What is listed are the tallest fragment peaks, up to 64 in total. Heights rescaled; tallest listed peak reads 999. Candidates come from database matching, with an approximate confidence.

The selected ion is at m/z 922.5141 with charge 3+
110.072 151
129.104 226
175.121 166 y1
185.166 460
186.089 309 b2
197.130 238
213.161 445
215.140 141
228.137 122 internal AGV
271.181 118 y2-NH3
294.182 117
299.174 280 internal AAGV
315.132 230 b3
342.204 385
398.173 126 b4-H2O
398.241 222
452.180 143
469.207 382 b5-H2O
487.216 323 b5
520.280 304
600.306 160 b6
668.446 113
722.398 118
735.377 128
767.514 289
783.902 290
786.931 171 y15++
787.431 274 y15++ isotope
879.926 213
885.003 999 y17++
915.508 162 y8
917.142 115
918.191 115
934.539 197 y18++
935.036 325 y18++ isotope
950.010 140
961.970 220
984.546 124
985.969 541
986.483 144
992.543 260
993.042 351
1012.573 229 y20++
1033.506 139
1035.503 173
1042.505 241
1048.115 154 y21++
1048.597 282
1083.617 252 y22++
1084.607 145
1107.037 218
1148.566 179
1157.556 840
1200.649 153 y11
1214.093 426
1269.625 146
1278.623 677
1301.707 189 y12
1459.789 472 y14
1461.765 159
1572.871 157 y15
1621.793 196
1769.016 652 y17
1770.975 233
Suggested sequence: NAETAIAAGVVPVIGTTGLDEAEIGKIR
Estimated probability: 0.90
Runners-up: none found
Monoisotopic mass: 2764.4971 Da; Matched intensity: 40%; Bonds covered: 14 of 27; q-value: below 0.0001; From protein: 4-hydroxy-tetrahydrodipicolinate reductase (dapB, A0A8S0Y3X2); Location: 86-113; Measured neutral mass: 2764.520 Da; Order not fixed by the main ion series: N1-A2, T4-A5, G9-V10, P12-V13, G15-T16, G18-D20, E21-I27

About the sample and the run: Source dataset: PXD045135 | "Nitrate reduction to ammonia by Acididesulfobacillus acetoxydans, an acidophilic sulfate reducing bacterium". Taxonomy: Acididesulfobacillus acetoxydans. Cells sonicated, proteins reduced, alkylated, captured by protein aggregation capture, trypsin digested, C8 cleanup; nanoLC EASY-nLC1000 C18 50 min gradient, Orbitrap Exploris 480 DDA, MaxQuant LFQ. Conditions of this sample: strain: DSM 29876; material: cells; medium: anoxic basal medium with glycerol and yeast extract; time: mid-exponential phase; treatment: nitrate as electron acceptor (20 mM nitrate). The digestion used trypsin. These are HCD spectra acquired on Orbitrap Exploris 480.